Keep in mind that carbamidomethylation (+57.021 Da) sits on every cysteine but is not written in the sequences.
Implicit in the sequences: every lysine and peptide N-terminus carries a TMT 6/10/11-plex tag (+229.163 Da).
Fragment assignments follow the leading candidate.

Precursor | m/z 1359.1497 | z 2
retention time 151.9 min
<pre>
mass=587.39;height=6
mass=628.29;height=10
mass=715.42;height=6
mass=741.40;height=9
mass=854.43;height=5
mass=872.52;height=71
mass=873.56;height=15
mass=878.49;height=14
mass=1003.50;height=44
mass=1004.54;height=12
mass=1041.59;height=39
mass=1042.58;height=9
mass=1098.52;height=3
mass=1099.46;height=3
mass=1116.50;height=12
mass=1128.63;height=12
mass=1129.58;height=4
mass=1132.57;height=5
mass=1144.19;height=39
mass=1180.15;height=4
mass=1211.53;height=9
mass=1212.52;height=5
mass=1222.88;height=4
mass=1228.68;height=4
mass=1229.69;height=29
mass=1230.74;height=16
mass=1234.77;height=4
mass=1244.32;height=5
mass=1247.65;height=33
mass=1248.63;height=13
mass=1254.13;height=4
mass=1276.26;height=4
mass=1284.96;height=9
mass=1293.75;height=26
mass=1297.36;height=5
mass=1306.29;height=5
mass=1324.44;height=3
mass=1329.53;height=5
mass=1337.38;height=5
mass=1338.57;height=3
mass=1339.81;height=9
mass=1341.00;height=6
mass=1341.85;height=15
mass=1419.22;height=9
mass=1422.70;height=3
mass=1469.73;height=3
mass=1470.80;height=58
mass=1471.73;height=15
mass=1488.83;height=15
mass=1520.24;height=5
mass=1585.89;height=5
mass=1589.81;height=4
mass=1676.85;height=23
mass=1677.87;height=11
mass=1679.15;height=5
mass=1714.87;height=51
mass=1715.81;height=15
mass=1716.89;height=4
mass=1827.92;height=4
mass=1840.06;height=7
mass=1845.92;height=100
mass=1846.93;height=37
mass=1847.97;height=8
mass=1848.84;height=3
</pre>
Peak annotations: 587.39 = b3+, 715.42 = b4+, 854.43 = y8-H2O+, 872.52 = y8+, 873.56 = y8+ iso1, 878.49 = b5+, 1003.50 = y9+, 1004.54 = y9+ iso1, 1041.59 = b6+, 1042.58 = b6+ iso1, 1128.63 = b7+, 1129.58 = b7+ iso1, 1132.57 = y10+, 1211.53 = b8-H2O+, 1229.69 = b8+, 1230.74 = b8+ iso1, 1247.65 = y11+, 1248.63 = y11+ iso1, 1339.81 = b9-H2O+, 1341.00 = b9-H2O+ iso1, 1470.80 = b10+, 1488.83 = y13+, 1585.89 = b11+, 1589.81 = y14+, 1676.85 = y15+, 1677.87 = y15+ iso1, 1714.87 = b12+, 1715.81 = b12+ iso1, 1827.92 = b13-H2O+, 1840.06 = y16+, 1845.92 = b13+, 1846.93 = b13+ iso1
Call: DIEQYYSTQIDEMPMNVADLI
ID confidence: 99%
Not ruled out: none close
Elemental formula: C116[13C]4H186N25[15N]O41S2 | Error: +1.2 ppm | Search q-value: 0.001 | Protein match: Eukaryotic initiation factor 4A-III (EIF4A3, P38919) | Precursor neutral mass: 2716.285 Da | Residues the ladder does not order: D1-E3, Q9-I10, P14-I21

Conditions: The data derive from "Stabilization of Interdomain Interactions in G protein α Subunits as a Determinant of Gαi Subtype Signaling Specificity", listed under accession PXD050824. The analysed material came from Homo sapiens. Protein cleavage by trypsin. The instrument in this experiment was Orbitrap Fusion; ions were fragmented by CID. Fragment m/z values are accurate only to about 0.5.